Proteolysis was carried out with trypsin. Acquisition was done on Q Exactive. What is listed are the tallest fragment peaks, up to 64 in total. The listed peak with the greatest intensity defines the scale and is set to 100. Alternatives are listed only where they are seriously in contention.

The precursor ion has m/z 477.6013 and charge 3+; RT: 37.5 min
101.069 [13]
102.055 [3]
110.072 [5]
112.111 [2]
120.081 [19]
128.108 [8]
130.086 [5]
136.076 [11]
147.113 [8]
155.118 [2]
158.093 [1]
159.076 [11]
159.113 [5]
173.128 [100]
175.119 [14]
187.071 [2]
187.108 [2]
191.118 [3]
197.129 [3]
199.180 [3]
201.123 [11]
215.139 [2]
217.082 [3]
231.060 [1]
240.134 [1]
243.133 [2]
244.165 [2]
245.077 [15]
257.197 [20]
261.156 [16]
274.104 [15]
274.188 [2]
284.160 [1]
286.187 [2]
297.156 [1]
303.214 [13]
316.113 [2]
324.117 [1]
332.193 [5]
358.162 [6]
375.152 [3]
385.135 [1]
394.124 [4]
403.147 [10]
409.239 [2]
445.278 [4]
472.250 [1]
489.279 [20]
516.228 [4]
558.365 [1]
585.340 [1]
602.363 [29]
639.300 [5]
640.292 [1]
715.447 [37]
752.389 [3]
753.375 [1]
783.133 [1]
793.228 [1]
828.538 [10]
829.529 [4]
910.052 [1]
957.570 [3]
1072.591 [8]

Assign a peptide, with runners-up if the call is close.
TVSADEIILGEKR, probability 0.99

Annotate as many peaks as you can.
immonium E	102.055
y1-NH3	158.093
internal-SA	159.076
internal-VS-CO	159.113
a2	173.128
y1	175.119
internal-AD	187.071
internal-VS	187.108
b2	201.123
internal-EI-CO	215.139
internal-DE-CO	217.082
internal-EI	243.133
internal-DE	245.077
internal-SAD	274.104
y2-NH3	286.187
y2	303.214
internal-ADE	316.113
internal-DEI	358.162
internal-SADE	403.147
y4-NH3	472.250
y4	489.279
y5-NH3	585.340
y5	602.363
y6	715.447
y7	828.538
y8	957.570
y9	1072.591

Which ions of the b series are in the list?
b2.

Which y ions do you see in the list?
y1, y2, y4, y5, y6, y7, y8 and y9.